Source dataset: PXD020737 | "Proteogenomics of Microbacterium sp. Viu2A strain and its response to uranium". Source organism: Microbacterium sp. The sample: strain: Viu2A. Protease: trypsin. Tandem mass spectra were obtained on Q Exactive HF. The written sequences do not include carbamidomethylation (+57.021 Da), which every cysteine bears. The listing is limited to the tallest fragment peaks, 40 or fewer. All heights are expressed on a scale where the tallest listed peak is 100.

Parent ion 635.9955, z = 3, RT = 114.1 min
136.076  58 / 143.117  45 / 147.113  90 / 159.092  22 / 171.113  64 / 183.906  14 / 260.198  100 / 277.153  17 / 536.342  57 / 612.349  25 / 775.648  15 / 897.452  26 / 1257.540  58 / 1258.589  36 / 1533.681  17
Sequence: LGGDDWDQRLVDYLIK (good, 90%)
Modifications: none; Chemical formula: C86H132N22O27; Calculated mass: 1904.9632 Da; Intensity explained: 73%
Assigned peaks:
m/z 260.198: y2
m/z 147.113: y1
m/z 171.113: b2
m/z 136.076: immonium Y
m/z 536.342: y4
m/z 143.117: a2
m/z 159.092: immonium W
m/z 277.153: int(YL)
m/z 1533.681: b13